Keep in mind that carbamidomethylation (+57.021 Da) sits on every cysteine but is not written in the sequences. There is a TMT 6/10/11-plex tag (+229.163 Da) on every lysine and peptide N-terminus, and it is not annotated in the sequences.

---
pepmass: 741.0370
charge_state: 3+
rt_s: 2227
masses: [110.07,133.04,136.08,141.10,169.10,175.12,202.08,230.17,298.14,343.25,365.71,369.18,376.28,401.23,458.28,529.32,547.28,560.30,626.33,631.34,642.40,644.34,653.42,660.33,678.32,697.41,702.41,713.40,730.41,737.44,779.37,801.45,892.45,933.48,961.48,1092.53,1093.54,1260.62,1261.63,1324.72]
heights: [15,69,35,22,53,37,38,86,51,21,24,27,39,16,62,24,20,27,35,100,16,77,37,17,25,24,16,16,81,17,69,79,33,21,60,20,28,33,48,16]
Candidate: GLCAVACPAEAITMTAAER (98%)
Molecular formula: C89[13C]4H158N25[15N]O30S3
Calculated monoisotopic mass: 2220.0904 Da
Precursor error: -0.5 ppm
Matched intensity: 59%
Bonds covered: 11 of 18
Cleavage: one end was not made by the enzyme
Stretches of unproven order: G1-C3, P8-A9, E10-A11, T15-E18
Peak identities: y1 at 175.12; y5 at 547.28; y6 at 678.32; y7 at 779.37; y8 at 892.45; y10 at 1092.53; y12 at 1260.62; b3 at 560.30; b4 at 631.34; b5 at 730.41; b6 at 801.45; b7 at 961.48; a5 at 702.41; a7 at 933.48; internal-PAE at 298.14; internal-PAEA at 369.18; imm(C(cam)) at 133.04; tag ion at 230.17; y12 isotope at 1261.63

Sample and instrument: The biological material was derived from Chryseobacterium sp. P567. Cells lysed in 8 M urea/1% SDS with sonication, BCA quantified, reduced, alkylated, digested; peptides TMT-labelled, pooled, fractionated by high-pH C18 UPLC; fractions analysed on Orbitrap Exploris 480. For digestion, trypsin was used. Peptides were fragmented with HCD and the spectra were recorded on Orbitrap Exploris 480.